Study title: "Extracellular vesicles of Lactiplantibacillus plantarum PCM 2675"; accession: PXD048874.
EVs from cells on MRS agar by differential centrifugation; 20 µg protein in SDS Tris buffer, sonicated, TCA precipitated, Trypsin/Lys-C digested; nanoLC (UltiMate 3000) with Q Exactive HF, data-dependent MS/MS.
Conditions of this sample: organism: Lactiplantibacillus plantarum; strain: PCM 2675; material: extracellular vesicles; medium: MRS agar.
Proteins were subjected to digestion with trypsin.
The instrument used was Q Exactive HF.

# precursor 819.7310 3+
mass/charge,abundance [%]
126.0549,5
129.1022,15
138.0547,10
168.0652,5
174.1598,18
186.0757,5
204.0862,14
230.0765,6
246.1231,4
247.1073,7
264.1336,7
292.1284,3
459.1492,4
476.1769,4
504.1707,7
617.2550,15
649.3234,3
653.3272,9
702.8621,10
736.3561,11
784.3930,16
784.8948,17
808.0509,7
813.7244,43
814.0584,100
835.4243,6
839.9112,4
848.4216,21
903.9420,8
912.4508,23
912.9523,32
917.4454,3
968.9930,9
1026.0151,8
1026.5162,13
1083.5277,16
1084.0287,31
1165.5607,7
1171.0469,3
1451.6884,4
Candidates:
* QYDNLQQYVNREAVSTQTGSR 0.99
PTMs: none
Theoretical neutral mass: 2456.1680 Da
Mass error: +1.3 ppm
Matched intensity: 78%
Cleavages seen: 11 of 20
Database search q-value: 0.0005
Protein: Phage major capsid protein (RI555_07500, A0AAW8WFW7)
Protein positions: 138-158
Peak labels:
ion	m/z
internal DN	230.0765
a2	264.1336
b2	292.1284
b4-NH3	504.1707
b5-NH3	617.2550
y6	649.3234
y12^2	653.3272
y13^2	702.8621
y7	736.3561
y14^2	784.3930
y14^2 13C	784.8948
prec-H2O^3	813.7244
prec-NH3^3	814.0584
y8	835.4243
y15-NH3^2	839.9112
y15^2	848.4216
y16-NH3^2	903.9420
y16^2	912.4508
y16^2 13C	912.9523
y17^2	968.9930
y18^2	1026.0151
y18^2 13C	1026.5162
y19^2	1083.5277
y19^2 13C	1084.0287